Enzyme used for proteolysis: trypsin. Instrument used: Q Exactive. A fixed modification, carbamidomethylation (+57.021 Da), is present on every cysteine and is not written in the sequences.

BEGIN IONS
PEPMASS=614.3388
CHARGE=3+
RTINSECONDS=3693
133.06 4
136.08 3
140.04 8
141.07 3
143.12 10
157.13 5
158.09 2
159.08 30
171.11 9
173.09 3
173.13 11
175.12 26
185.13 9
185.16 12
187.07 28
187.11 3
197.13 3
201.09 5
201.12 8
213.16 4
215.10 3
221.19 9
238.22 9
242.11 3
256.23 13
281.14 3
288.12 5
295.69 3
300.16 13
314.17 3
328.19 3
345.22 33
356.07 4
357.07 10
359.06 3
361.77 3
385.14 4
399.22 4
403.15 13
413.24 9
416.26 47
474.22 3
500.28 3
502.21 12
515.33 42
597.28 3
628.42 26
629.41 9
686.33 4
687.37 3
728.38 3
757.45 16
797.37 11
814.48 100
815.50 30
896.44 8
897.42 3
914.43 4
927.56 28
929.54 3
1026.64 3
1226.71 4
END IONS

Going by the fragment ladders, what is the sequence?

From precursor m/z 614.3388 and charge 3+, the neutral mass comes to 1839.995 Da.

y-ion series, C-terminus onward, starting at 19.018 (water plus a proton):
y1 175.12: +156.10 = R
y3 345.22: +170.10 = a gap (could be A + V, or G + L/I, in either order)
y4 416.26: +71.04 = A
y5 515.33: +99.07 = V
y6 628.42: +113.09 = L/I
y7 757.45: +129.03 = E
y8 814.48: +57.03 = G
y9 927.56: +113.08 = L/I
y10 1026.64: +99.08 = V
y12 1226.71: +200.07 = a gap (could be A + E, in either order)
From the last y ion to the intact peptide (MH+): 614.29 = an unresolved gap

The b ions, taken from the N-terminus, build up from a proton (1.007):
b? 187.07: +186.06 = a gap (could be W, or A + D, or E + G, in either order)
b? 288.12: +101.05 = T
b? 403.15: +115.03 = D
b? 502.21: +99.06 = V
b? 686.33: +184.12 = a gap (could be A + L/I, in either order)

Joining the ladders at b 502.21 and y 1226.71: 113.09 = L/I
Joining the ladders at b 686.33 and y 1226.71: 71.03 = A
Joining the ladders at b 686.33 and y 1026.64: 129.04 = E

Together the steps give <gap 186.06>TDVLAEVLGELVA<gap 170.10>R, with each open stretch written as its mass. Mass does not tell L from I, so L stands for either.

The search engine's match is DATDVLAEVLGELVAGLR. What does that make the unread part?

Gap 186.06 -> DA (186.064)
Gap 170.10 -> GL (170.106)
Peptide mass: 1839.994 Da (calculated).

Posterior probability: 99%
What each peak is:
175.12 y1
345.22 y3
416.26 y4
515.33 y5
628.42 y6
757.45 y7
814.48 y8
927.56 y9
1026.64 y10
1226.71 y12
187.07 b2
288.12 b3
403.15 b4
502.21 b5
686.33 b7
158.09 y1-17
385.14 b4-18
797.37 b8-18
896.44 b9-18
159.08 a2
143.12 int LG-28
157.13 int LA-28
171.11 int LG
173.09 int AT
185.13 int LA
185.16 int VL-28
187.11 int DV-28
201.09 int AE
213.16 int VL
215.10 int DV
300.16 int AEV
314.17 int LAE
328.19 int DVL
399.22 int DVLA
413.24 int VLAE